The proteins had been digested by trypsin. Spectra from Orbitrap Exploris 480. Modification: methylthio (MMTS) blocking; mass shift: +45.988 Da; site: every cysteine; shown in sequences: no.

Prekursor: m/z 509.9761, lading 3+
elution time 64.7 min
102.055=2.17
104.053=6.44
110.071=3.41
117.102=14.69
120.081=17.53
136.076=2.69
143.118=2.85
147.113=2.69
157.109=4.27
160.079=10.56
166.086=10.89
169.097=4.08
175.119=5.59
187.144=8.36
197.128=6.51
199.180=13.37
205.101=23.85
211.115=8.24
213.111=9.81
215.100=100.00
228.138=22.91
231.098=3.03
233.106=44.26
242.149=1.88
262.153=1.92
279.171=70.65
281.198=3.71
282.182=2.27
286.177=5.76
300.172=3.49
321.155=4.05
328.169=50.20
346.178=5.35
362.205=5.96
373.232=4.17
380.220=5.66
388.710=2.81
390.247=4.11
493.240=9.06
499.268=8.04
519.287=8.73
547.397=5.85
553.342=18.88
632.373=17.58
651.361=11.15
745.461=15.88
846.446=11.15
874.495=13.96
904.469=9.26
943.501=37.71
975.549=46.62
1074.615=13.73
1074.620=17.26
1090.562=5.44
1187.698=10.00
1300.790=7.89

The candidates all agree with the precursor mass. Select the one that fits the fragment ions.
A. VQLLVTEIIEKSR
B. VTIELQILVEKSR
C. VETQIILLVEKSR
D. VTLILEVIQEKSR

Best fit: A

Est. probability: 0.99
Fragment ions: y8 975.549, b2 228.138, y5 632.373, y6 745.461, y7 874.495, y9 1074.615, y10 1187.698, y4 519.287, y11 1300.790, y1 175.119, y1-H2O 157.109, y6^2 373.232, y3 390.247, imm. E 102.055, y2 262.153